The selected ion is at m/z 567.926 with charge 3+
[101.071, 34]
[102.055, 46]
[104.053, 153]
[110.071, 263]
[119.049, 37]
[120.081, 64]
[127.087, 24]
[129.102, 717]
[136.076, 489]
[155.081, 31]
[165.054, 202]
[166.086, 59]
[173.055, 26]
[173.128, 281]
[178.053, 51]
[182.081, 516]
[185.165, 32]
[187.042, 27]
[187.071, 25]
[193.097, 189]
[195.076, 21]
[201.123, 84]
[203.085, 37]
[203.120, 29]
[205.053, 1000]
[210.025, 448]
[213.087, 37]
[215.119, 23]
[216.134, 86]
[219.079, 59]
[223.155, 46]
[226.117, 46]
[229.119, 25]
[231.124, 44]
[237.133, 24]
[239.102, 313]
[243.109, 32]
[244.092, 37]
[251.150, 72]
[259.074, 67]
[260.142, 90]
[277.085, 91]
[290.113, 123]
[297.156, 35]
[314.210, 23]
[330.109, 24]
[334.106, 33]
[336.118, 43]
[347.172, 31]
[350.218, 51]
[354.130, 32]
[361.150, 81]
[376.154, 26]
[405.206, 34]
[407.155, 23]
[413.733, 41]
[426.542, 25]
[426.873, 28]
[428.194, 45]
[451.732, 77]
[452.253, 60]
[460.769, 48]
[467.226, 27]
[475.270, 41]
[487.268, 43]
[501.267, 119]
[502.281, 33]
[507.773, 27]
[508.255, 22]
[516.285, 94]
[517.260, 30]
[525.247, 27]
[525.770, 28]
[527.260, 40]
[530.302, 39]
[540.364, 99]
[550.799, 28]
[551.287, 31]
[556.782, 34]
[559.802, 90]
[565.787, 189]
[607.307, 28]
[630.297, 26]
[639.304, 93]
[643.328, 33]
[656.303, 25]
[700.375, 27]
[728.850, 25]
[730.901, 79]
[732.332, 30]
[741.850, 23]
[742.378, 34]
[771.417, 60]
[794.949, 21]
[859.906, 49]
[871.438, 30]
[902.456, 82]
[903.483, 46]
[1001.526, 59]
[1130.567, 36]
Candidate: MKSKPGAAMVEM[+15.9949]ADGY - 0.99
PTMs: oxidation on M12
Elemental formula: C71H116N18O24S3
Monoisotopic mass: 1700.7572 Da
Matched intensity: 33%
Backbone bonds with an ion: 12 of 15
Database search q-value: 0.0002
Organism: Homo sapiens
Order taken from the database: M1-K2, P5-A7
Fragment annotation:
m/z 102.055: immonium E
m/z 104.053: immonium M
m/z 136.076: immonium Y
m/z 182.081: y1
m/z 226.117: int. PGA
m/z 239.102: y2
m/z 244.092: int. ADG
m/z 260.142: b2
m/z 297.156: int. PGAA
m/z 334.106: int. M[+15.9949]AD
m/z 336.118: y3-H2O
m/z 347.172: b3
m/z 354.130: y3
m/z 376.154: int. VEM[+15.9949]
m/z 407.155: y4-H2O
m/z 428.194: int. PGAAM
m/z 451.732: b9++
m/z 475.270: b4
m/z 501.267: b10++
m/z 527.260: int. PGAAMV
m/z 556.782: b11-H2O++
m/z 565.787: b11++
m/z 630.297: b12-H2O++
m/z 639.304: b12++
m/z 700.375: b7
m/z 732.332: b14++
m/z 771.417: b8
m/z 902.456: b9
m/z 1001.526: b10
m/z 1130.567: b11

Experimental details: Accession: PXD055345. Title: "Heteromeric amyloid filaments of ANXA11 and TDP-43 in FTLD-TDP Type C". The sample under study is from Homo sapiens. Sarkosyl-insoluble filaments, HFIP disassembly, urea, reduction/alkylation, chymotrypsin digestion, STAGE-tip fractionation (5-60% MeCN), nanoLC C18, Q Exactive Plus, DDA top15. Conditions of this sample: material: prefrontal cortex, sarkosyl-insoluble filament extract; clinical group: FTLD-TDP type C; extract: sarkosyl-insoluble, chymotrypsin digest; fraction: 2. enzyme=chymotrypsin. MS instrument: Q Exactive Plus | fragmentation: HCD.